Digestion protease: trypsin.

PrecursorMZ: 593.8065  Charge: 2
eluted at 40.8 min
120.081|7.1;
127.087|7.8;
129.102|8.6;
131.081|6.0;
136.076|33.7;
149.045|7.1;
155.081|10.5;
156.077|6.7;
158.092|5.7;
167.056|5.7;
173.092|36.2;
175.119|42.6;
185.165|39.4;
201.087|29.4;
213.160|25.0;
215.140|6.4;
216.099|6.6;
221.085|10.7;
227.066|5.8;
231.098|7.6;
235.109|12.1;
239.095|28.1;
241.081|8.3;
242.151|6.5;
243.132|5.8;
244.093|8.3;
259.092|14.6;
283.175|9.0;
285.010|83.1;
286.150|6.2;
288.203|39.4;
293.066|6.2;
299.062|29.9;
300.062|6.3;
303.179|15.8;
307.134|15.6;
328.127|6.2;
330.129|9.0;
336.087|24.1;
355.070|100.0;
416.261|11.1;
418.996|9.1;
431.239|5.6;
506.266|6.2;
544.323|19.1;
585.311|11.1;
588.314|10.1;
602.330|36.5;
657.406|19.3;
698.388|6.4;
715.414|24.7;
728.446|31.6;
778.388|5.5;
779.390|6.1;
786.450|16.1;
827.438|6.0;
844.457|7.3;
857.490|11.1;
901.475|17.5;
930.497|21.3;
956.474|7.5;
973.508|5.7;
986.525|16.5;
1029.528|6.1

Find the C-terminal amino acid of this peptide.
R, arginine.

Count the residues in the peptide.
10 residues in total.

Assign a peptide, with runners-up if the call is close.
#1 AEEEALQLQR: secure, 99%

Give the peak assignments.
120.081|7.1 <?>;
127.087|7.8 <?>;
129.102|8.6 <?>;
131.081|6.0 <?>;
136.076|33.7 <?>;
149.045|7.1 <?>;
155.081|10.5 <?>;
156.077|6.7 <?>;
158.092|5.7 <y1-NH3>;
167.056|5.7 <?>;
173.092|36.2 <a2>;
175.119|42.6 <y1>;
185.165|39.4 <?>;
201.087|29.4 <b2>;
213.160|25.0 <?>;
215.140|6.4 <?>;
216.099|6.6 <?>;
221.085|10.7 <?>;
227.066|5.8 <?>;
231.098|7.6 <?>;
235.109|12.1 <?>;
239.095|28.1 <?>;
241.081|8.3 <?>;
242.151|6.5 <?>;
243.132|5.8 <?>;
244.093|8.3 <?>;
259.092|14.6 <?>;
283.175|9.0 <?>;
285.010|83.1 <?>;
286.150|6.2 <y2-NH3>;
288.203|39.4 <?>;
293.066|6.2 <?>;
299.062|29.9 <?>;
300.062|6.3 <?>;
303.179|15.8 <y2>;
307.134|15.6 <?>;
328.127|6.2 <?>;
330.129|9.0 <b3>;
336.087|24.1 <?>;
355.070|100.0 <?>;
416.261|11.1 <y3>;
418.996|9.1 <?>;
431.239|5.6 <?>;
506.266|6.2 <?>;
544.323|19.1 <y4>;
585.311|11.1 <?>;
588.314|10.1 <?>;
602.330|36.5 <?>;
657.406|19.3 <y5>;
698.388|6.4 <?>;
715.414|24.7 <?>;
728.446|31.6 <y6>;
778.388|5.5 <?>;
779.390|6.1 <?>;
786.450|16.1 <?>;
827.438|6.0 <?>;
844.457|7.3 <?>;
857.490|11.1 <y7>;
901.475|17.5 <?>;
930.497|21.3 <?>;
956.474|7.5 <?>;
973.508|5.7 <?>;
986.525|16.5 <y8>;
1029.528|6.1 <?>

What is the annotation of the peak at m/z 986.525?
It is y8 at m/z 986.525: the last 8 residues (EEALQLQR), charge 1+.

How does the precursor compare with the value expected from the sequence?
Taking 593.8068 as the calculated m/z, the error equals -0.4 ppm.

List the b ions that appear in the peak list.
b2 and b3.

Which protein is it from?
Kinesin motor domain-containing protein (PTSG_06135, F2UC18, Salpingoeca rosetta), residues 805 to 814.